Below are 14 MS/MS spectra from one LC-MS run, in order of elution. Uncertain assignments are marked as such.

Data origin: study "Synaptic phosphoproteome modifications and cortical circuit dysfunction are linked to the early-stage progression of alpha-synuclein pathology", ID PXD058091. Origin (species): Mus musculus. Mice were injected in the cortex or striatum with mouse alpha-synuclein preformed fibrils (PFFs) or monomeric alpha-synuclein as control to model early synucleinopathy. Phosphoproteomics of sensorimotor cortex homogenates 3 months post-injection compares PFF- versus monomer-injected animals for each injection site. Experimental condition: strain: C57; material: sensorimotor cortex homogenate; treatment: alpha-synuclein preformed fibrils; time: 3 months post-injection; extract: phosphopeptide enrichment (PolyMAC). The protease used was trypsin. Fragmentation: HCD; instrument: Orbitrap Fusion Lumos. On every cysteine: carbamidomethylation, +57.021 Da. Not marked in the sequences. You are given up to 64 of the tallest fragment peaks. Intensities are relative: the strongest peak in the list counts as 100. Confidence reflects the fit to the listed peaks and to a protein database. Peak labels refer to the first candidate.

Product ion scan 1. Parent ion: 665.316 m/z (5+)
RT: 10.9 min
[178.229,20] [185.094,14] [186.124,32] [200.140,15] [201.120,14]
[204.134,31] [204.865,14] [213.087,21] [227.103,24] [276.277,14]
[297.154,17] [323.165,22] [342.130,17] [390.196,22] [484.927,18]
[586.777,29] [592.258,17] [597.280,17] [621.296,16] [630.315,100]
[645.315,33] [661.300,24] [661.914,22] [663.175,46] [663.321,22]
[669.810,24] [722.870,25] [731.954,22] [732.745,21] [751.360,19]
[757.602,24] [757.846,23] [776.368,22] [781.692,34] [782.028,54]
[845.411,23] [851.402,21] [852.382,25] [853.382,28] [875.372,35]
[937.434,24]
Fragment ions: 204.13 [y(2)], 390.20 [y(4)], 592.26 [y(6)], 630.32 [y(12)++], 722.87 [y(14)++], 937.43 [y(18)++], 781.69 [y(22)+++], 297.15 [b(3)], 852.38 [b(8)], 661.30 [b(12)++], 875.37 [b(16)++], 186.12 [y(2)-H2O], 661.91 [precursor-NH3^5], 342.13 [internal PDE], 782.03 [y(22)+++ 13C]
Rank 1: [-17.0265]-QGKPEEEAKPDEQGQDEGKPEKQGKSDGEGK
ID confidence: high, 90%
Elemental formula: C136H216N40O57
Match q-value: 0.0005

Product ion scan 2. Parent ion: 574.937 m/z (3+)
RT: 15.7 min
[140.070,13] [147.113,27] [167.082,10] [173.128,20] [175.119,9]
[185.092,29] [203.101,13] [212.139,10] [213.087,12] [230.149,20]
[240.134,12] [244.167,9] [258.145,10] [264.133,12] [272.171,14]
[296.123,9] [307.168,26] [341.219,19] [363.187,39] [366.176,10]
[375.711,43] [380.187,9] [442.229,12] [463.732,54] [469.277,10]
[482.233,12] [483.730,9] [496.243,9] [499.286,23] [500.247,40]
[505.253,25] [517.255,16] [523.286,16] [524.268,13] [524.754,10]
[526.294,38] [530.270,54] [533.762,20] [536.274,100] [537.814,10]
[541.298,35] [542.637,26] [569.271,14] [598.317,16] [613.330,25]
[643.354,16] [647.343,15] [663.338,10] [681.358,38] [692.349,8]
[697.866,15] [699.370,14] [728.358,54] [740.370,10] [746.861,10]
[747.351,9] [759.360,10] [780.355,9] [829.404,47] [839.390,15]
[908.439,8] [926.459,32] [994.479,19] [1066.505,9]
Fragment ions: 147.11 [y(1)], 363.19 [y(3)], 500.25 [y(4)], 613.33 [y(5)], 307.17 [y(5)++], 728.36 [y(6)], 829.40 [y(7)], 926.46 [y(8)], 463.73 [y(8)++], 746.86 [y(13)++], 258.15 [y(2)-H2O], 482.23 [y(4)-H2O], 908.44 [y(8)-H2O], 505.25 [y(9)-H3PO4++], 533.76 [y(10)-H3PO4++], 647.34 [y(12)-H3PO4++], 697.87 [y(13)-H3PO4++], 213.09 [b(2)-H2O], 442.23 [b(4)-H2O], 541.30 [b(5)-H2O], 598.32 [b(6)-H2O], 699.37 [b(7)-H3PO4], 203.10 [a(2)], 212.14 [internal TK-H2O], 230.15 [internal TK], 366.18 [internal DIH]
Rank 1: ETTKVGT[+79.9663]PTDIHSEK
ID confidence: very high, 99%
Elemental formula: C69H116N19O30P
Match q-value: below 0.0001

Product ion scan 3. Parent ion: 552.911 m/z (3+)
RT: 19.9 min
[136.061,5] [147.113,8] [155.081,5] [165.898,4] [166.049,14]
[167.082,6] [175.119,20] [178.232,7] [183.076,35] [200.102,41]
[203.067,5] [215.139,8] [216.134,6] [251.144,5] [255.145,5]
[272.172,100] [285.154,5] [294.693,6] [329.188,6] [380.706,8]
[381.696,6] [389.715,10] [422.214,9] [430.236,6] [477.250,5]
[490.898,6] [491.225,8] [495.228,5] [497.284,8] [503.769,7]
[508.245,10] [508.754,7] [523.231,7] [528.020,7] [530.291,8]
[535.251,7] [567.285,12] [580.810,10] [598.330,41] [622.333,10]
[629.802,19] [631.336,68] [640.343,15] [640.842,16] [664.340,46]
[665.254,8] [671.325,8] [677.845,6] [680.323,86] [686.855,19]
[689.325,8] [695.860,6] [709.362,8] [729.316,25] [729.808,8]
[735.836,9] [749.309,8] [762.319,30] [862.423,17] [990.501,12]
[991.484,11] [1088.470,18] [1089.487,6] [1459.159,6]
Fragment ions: 175.12 [y(1)], 272.17 [y(2)], 762.32 [y(6)], 729.32 [y(12)++], 200.10 [b(2)], 255.15 [y(2)-NH3], 567.29 [y(5)-H3PO4], 664.34 [y(6)-H3PO4], 629.80 [y(11)-H3PO4++], 680.32 [y(12)-H3PO4++], 183.08 [b(2)-NH3]
Rank 1: AQTTARVS[+79.9663]PPES[+79.9663]PR
ID confidence: moderate, 80%
Could also be: AQTT[+79.9663]ARVSPPES[+79.9663]PR (very low, 5%)
These differ only in where the modification sits.

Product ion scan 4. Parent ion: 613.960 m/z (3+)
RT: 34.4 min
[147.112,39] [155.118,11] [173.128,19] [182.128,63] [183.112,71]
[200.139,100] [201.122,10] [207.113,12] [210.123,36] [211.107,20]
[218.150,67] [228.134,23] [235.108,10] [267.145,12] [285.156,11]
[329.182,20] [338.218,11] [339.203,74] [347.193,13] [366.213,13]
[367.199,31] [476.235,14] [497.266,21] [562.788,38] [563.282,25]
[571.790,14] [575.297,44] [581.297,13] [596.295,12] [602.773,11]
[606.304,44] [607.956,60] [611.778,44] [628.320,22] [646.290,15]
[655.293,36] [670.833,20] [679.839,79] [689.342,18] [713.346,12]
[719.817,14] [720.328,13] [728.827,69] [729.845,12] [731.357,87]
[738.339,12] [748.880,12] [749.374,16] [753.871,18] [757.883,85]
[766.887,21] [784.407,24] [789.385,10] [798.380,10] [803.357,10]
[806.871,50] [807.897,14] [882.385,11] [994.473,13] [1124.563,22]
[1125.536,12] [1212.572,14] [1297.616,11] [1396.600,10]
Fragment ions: 147.11 [y(1)], 218.15 [y(2)], 347.19 [y(3)], 476.24 [y(4)], 731.36 [y(7)], 611.78 [y(11)++], 655.29 [y(12)++], 728.83 [y(13)++], 806.87 [y(15)++], 228.13 [b(2)], 285.16 [b(3)], 201.12 [y(2)-NH3], 329.18 [y(3)-H2O], 713.35 [y(7)-H2O], 1124.56 [y(11)-H3PO4], 562.79 [y(11)-H3PO4++], 602.77 [y(11)-H2O++], 606.30 [y(12)-H3PO4++], 646.29 [y(12)-H2O++], 679.84 [y(13)-H3PO4++], 719.82 [y(13)-H2O++], 757.88 [y(15)-H3PO4++], 210.12 [b(2)-H2O], 211.11 [b(2)-NH3], 267.15 [b(3)-H2O], 366.21 [b(4)-H2O], 367.20 [b(4)-NH3], 738.34 [b(14)-H2O++], 803.36 [b(15)-NH3++], 200.14 [a(2)], 581.30 [precursor-H3PO4+++], 607.96 [precursor-H2O+++], 207.11 [internal FS-CO], 235.11 [internal FS]
Rank 1: QVGVFSPARS[+79.9663]PGTEEAK
ID confidence: very high, 98%
Elemental formula: C76H123N22O29P
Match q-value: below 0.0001

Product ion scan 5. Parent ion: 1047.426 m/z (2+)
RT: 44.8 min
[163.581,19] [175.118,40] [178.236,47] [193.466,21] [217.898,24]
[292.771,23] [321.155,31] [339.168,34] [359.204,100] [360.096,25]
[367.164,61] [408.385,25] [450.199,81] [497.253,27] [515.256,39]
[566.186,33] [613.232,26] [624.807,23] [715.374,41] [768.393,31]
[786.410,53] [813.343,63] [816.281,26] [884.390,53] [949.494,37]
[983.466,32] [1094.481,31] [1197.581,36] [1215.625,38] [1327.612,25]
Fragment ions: 175.12 [y(1)], 359.20 [y(3)], 613.23 [y(5)], 813.34 [y(7)], 884.39 [y(8)], 983.47 [y(9)], 566.19 [b(5)], 515.26 [y(5)-H3PO4], 715.37 [y(7)-H3PO4], 786.41 [y(8)-H3PO4], 367.16 [b(4)-H3PO4]
Rank 1: [-17.0265]-QSS[+79.9663]VTSQSQDVASLSS[+79.9663]PSR
ID confidence: low, 40%
Could also be: [-17.0265]-QS[+79.9663]SVTSQSQDVASLSS[+79.9663]PSR (very low, 20%); [-17.0265]-QSSVT[+79.9663]SQSQDVASLSS[+79.9663]PSR (very low, 10%); [-17.0265]-QSSVTSQS[+79.9663]QDVASLSS[+79.9663]PSR (very low, 5%)
These differ only in where the modification sits.

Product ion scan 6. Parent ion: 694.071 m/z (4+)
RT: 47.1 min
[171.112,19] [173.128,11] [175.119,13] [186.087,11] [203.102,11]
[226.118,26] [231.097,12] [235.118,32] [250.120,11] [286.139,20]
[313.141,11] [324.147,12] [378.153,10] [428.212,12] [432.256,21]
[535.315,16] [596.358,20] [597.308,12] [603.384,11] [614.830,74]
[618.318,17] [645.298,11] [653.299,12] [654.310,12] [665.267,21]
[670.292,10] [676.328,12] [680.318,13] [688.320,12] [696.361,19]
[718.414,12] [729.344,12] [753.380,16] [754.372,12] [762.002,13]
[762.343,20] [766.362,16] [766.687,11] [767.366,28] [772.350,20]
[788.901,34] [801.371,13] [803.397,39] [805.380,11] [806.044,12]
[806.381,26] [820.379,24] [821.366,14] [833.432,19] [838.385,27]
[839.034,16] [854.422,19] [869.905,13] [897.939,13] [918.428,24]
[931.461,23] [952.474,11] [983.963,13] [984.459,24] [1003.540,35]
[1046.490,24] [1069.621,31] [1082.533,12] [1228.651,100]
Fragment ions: 1069.62 [y(9)], 535.32 [y(9)++], 665.27 [b(12)++], 378.15 [b(4)-H3PO4]
Rank 1: NGHS[+79.9663]PERPTASDCQSPENIKDILK
ID confidence: very low, 35%
Probable second peptide in the scan: LGDSMANYPQGLDDKTNIK, 3+, precursor 694.01. Ions: 171.11 [b(2)], 286.14 [b(3)], 603.38 [y(5)], 718.41 [y(6)], 833.43 [y(7)], 1003.54 [y(9)], 1228.65 [y(11)]

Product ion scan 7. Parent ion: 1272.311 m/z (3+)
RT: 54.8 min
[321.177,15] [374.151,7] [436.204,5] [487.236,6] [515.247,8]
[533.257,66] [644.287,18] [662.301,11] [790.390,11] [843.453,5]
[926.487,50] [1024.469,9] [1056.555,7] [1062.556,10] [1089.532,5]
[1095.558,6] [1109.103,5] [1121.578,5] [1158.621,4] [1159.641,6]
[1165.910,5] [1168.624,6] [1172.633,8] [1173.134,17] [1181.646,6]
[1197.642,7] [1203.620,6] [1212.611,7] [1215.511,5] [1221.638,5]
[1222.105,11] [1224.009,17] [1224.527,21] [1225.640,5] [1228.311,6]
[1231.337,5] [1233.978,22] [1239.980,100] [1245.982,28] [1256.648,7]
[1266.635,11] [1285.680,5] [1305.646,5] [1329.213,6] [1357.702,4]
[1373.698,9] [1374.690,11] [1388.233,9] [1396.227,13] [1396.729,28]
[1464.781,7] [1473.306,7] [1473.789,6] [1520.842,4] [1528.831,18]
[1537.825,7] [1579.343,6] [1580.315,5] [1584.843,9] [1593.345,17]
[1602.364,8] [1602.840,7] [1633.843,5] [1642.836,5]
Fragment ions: 321.18 [y(3)], 436.20 [y(4)], 533.26 [y(5)], 662.30 [y(6)], 790.39 [y(7)], 1373.70 [y(13)], 1396.23 [y(26)++], 374.15 [b(3)], 487.24 [b(4)], 843.45 [b(7)], 1024.47 [b(8)], 1305.65 [b(11)], 1221.64 [b(21)++], 515.25 [y(5)-H2O], 644.29 [y(6)-H2O], 1203.62 [y(22)-NH3++], 926.49 [b(8)-H3PO4], 1172.63 [b(21)-H3PO4++], 1212.61 [b(21)-H2O++], 1266.64 [precursor-NH3+++], 1173.13 [b(21)-H3PO4++ 13C], 1374.69 [y(13) 13C], 1396.73 [y(26)++ 13C]
Rank 1: MNQLLSRT[+79.9663]PALSPQRPLTTQQPQSGTLKEPDSSK
ID confidence: high, 85%
Elemental formula: C158H269N48O57PS
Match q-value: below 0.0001

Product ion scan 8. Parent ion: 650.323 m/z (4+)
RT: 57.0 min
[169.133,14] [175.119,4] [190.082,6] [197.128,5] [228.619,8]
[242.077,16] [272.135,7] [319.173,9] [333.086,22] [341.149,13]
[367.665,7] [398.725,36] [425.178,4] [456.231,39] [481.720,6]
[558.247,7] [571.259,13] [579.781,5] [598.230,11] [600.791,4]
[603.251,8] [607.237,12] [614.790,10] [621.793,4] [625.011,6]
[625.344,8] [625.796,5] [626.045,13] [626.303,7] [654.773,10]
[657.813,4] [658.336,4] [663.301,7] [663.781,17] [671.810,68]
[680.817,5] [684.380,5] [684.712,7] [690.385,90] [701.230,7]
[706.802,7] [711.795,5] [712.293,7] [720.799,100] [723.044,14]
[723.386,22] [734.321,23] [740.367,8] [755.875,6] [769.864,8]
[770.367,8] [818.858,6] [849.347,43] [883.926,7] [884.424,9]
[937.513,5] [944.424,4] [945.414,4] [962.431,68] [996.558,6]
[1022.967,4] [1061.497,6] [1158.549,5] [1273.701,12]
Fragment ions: 175.12 [y(1)], 398.73 [y(7)++], 723.04 [y(19)+++], 333.09 [b(3)]
Rank 1: DGCVPVFQVRPTAPPT[+79.9663]PSSRPPR
ID confidence: moderate, 70%
Could also be: DGCVPVFQVRPT[+79.9663]APPTPSSRPPR (very low, 20%)
These differ only in where the modification sits.

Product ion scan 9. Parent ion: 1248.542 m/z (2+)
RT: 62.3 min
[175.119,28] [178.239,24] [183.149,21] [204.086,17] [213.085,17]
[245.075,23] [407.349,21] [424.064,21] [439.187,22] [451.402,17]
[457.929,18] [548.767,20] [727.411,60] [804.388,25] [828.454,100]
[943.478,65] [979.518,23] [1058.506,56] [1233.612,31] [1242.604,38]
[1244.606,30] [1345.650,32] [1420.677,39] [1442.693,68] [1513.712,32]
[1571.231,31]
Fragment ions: none
Rank 1: no confident match

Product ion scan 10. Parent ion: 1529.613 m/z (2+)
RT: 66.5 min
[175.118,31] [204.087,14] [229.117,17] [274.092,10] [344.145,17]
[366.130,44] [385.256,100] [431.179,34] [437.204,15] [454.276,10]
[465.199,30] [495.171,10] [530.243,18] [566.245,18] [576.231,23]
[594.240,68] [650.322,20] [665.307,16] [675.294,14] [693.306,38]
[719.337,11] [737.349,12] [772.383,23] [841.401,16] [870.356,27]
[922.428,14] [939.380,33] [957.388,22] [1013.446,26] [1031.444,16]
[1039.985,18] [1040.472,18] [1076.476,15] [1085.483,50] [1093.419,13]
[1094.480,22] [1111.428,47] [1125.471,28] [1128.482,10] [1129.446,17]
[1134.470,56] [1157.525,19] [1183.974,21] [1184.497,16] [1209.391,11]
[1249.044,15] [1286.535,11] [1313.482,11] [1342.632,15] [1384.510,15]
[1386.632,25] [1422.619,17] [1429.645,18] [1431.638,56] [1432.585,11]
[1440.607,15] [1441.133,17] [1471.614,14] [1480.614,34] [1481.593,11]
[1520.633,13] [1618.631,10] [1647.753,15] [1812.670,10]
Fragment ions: 175.12 [y(1)], 385.26 [y(3)], 870.36 [y(7)], 1209.39 [y(10)], 366.13 [b(3)], 465.20 [b(4)], 594.24 [b(5)], 693.31 [b(6)], 1342.63 [b(13)], 1429.65 [b(14)], 1647.75 [b(16)], 454.28 [y(4)-H3PO4], 772.38 [y(7)-H3PO4], 939.38 [y(8)-H3PO4], 1111.43 [y(10)-H3PO4], 1313.48 [y(12)-H3PO4], 1384.51 [y(13)-H3PO4], 1618.63 [y(15)-H3PO4], 1812.67 [y(17)-H3PO4], 957.39 [y(18)-H3PO4++], 1134.47 [y(22)-H3PO4++], 576.23 [b(5)-H2O], 675.29 [b(6)-H2O], 437.20 [a(4)], 566.25 [a(5)], 1480.61 [precursor-H3PO4++], 1520.63 [precursor-H2O++], 229.12 [internal VE], 344.15 [internal DVE], 431.18 [internal SDVE]
Rank 1: YSDVEVPASVTGHSFASDGDS[+79.9663]GTCS[+79.9663]PLR
ID confidence: high, 95%
Elemental formula: C121H186N34O53P2S

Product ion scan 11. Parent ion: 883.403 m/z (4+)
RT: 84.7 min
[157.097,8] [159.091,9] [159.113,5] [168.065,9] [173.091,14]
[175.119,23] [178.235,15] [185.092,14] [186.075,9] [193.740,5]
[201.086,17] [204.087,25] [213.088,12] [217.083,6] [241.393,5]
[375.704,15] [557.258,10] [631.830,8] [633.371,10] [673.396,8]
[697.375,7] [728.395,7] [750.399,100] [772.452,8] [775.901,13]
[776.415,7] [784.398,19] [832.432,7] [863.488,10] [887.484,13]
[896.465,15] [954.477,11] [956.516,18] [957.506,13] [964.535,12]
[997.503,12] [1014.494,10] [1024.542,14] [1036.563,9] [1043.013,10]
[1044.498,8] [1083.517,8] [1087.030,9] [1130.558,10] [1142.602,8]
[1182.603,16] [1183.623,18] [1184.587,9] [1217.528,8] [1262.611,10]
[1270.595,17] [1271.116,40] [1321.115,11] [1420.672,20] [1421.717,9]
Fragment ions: 175.12 [y(1)], 750.40 [y(6)], 375.70 [y(6)++], 863.49 [y(7)], 964.54 [y(8)], 185.09 [b(2)], 784.40 [b(7)], 157.10 [a(2)], 159.09 [immonium W]
Rank 1: SPWGKLDPYDS[+79.9663]SEDDKEYVGFATLPNQVHR
ID confidence: very low, 15%
Could also be: SPWGKLDPYDSS[+79.9663]EDDKEYVGFATLPNQVHR (very low, 15%); SPWGKLDPYDSSEDDKEY[+79.9663]VGFATLPNQVHR (very low, 15%); SPWGKLDPY[+79.9663]DSSEDDKEYVGFATLPNQVHR (very low, 5%)
These differ only in where the modification sits.

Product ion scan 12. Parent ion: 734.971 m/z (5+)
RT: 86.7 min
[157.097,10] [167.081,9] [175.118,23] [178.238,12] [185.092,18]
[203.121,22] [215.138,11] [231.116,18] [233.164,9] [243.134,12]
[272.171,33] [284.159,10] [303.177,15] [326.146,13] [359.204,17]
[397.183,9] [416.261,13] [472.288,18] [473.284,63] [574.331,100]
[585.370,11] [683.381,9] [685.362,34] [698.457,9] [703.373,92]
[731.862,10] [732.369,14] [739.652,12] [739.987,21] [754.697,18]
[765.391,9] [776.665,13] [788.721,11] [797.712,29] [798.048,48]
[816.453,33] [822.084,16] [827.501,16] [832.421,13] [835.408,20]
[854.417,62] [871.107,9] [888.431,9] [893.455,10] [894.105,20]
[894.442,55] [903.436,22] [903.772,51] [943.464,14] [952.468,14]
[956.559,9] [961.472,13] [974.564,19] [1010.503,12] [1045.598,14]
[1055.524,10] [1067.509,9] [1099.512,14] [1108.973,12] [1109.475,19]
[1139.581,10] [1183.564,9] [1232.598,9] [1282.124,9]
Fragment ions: 175.12 [y(1)], 303.18 [y(2)], 416.26 [y(3)], 473.28 [y(4)], 574.33 [y(5)], 703.37 [y(6)], 816.45 [y(7)], 231.12 [b(2)], 731.86 [b(12)++], 1067.51 [b(19)++], 754.70 [b(20)+++], 797.71 [b(21)+++], 835.41 [b(22)+++], 854.42 [b(23)+++], 903.44 [b(24)+++], 952.47 [b(25)+++], 685.36 [y(6)-H2O], 203.12 [a(2)], 215.14 [internal LT], 243.13 [internal EL], 732.37 [b(12)++ 13C], 798.05 [b(21)+++ 13C], 903.77 [b(24)+++ 13C]
Rank 1: VMLTNIQNRS[+79.9663]PKPGPAPHDQELGFFLETGLQR
ID confidence: moderate, 80%
Could also be: VMLT[+79.9663]NIQNRSPKPGPAPHDQELGFFLETGLQR (very low, 15%)
These differ only in where the modification sits.

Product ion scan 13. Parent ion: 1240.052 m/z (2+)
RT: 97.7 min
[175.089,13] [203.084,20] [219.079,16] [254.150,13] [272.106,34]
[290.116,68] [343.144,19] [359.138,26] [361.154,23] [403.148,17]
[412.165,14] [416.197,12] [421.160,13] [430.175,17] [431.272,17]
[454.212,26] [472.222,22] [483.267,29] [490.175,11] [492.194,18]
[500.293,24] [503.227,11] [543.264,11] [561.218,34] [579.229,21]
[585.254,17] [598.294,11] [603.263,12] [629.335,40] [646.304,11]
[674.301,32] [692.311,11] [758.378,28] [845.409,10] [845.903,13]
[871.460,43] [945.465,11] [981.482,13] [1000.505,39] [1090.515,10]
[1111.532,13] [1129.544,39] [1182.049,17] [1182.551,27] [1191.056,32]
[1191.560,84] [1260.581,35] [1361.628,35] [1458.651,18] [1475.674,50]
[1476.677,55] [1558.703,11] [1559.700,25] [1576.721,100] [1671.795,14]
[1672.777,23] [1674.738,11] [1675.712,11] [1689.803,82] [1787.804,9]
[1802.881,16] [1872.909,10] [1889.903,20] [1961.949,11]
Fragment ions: 431.27 [y(3)], 1787.80 [y(14)], 203.08 [b(2)], 290.12 [b(3)], 421.16 [b(4)], 492.19 [b(5)], 579.23 [b(6)], 692.31 [b(7)], 500.29 [y(4)-H3PO4], 629.34 [y(5)-H3PO4], 758.38 [y(6)-H3PO4], 871.46 [y(7)-H3PO4], 1000.51 [y(8)-H3PO4], 1129.54 [y(9)-H3PO4], 1260.58 [y(10)-H3PO4], 1361.63 [y(11)-H3PO4], 1475.67 [y(12)-H3PO4], 1576.72 [y(13)-H3PO4], 1689.80 [y(14)-H3PO4], 845.41 [y(14)-H3PO4++], 1802.88 [y(15)-H3PO4], 1889.90 [y(16)-H3PO4], 945.47 [y(16)-H3PO4++], 272.11 [b(3)-H2O], 403.15 [b(4)-H2O], 561.22 [b(6)-H2O], 674.30 [b(7)-H2O], 175.09 [a(2)], 1191.06 [precursor-H3PO4++], 219.08 [internal MS], 1191.56 [precursor-H3PO4++ 13C], 1476.68 [y(12)-H3PO4 13C]
Rank 1: AMSMASILTNTMEELEES[+79.9663]RQK
ID confidence: very high, 99%
Elemental formula: C97H168N27O40PS3
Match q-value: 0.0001

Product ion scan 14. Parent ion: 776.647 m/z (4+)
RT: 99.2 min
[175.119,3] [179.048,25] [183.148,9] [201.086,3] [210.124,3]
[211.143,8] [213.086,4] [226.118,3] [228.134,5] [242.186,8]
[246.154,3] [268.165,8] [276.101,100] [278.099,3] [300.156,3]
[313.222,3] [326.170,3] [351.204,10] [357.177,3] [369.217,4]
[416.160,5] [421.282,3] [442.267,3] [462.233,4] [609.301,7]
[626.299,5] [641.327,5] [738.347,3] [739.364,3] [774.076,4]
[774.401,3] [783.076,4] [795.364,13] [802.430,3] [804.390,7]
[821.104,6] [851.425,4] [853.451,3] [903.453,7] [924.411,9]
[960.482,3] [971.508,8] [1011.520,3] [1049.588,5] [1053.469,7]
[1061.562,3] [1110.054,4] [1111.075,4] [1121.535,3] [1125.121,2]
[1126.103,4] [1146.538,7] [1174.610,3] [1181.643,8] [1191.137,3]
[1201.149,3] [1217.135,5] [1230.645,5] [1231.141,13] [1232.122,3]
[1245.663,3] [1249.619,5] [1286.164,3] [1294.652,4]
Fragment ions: 179.05 [y(1)], 276.10 [y(2)], 242.19 [b(2)], 313.22 [b(3)], 442.27 [b(4)], 802.43 [b(8)], 783.08 [b(20)+++], 1230.65 [b(21)++], 416.16 [y(4)-H2O], 626.30 [y(6)-H2O], 1061.56 [b(10)-NH3], 971.51 [b(17)-H3PO4++], 1125.12 [b(20)-H3PO4++], 1181.64 [b(21)-H3PO4++], 183.15 [internal PL-CO], 201.09 [internal AE], 211.14 [internal PL], 268.17 [internal PLG], 300.16 [internal AEV], 421.28 [internal PPLL], 1231.14 [b(21)++ 13C]
Rank 1: LKAEVSSSIYFHKPRES[+79.9663]PPLLPLGTPC
ID confidence: high, 85%
Elemental formula: C138H220N35O42PS
Probable second peptide in the scan: AFVHWYVGEGMEEGEFSEAR, 3+, precursor 777.34. Ions: 175.12 [y(1)], 246.15 [y(2)], 462.23 [y(4)], 609.30 [y(5)], 795.36 [y(7)], 903.45 [b(7)], 924.41 [y(8)], 1146.54 [b(10)]